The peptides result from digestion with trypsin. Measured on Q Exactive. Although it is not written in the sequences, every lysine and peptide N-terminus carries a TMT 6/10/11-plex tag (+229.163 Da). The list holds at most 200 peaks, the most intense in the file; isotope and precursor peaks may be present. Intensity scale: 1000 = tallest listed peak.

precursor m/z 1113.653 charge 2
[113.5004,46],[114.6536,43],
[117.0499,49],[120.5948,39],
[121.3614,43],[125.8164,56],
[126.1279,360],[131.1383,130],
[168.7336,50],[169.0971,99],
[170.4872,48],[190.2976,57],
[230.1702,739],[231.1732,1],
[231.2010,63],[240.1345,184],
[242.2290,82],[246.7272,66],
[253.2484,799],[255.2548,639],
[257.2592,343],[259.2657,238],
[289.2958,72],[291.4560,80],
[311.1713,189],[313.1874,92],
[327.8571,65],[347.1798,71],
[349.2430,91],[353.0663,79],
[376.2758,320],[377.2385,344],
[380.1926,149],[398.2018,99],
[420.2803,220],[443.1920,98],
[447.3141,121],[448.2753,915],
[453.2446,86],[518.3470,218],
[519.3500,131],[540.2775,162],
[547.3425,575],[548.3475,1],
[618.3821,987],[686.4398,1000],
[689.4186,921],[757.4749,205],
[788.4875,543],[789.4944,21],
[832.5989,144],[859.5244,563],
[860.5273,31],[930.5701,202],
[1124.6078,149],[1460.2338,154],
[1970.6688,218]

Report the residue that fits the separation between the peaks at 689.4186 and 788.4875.
The spacing comes out at 99.0689. That corresponds to valine (V), residue mass 99.0684.

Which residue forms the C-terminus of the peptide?
Residue: lysine (K).

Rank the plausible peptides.
FAVAAVAAPAAASAAAPAAAK
Est. probability: 99%

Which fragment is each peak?
376.2758: y1
447.3141: y2
518.3470: y3
686.4398: y5
757.4749: y6
377.2385: b1
448.2753: b2
547.3425: b3
618.3821: b4
689.4186: b5
788.4875: b6
859.5244: b7
930.5701: b8
349.2430: a1
420.2803: a2
169.0971: int. AP
240.1345: int. AAP
311.1713: int. AAPA
313.1874: int. AVAA
398.2018: int. PAAAS
230.1702: intact tag
126.1279: reporter ion
131.1383: reporter ion
231.1732: intact tag iso1
519.3500: y3 iso1
548.3475: b3 iso1
789.4944: b6 iso1
860.5273: b7 iso1

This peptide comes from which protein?
60S acidic ribosomal protein P0 (KIW84_050911, A0A9D4WML5, Pisum sativum), residues 278 to 298.

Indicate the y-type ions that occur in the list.
y1, y2, y3, y5 and y6.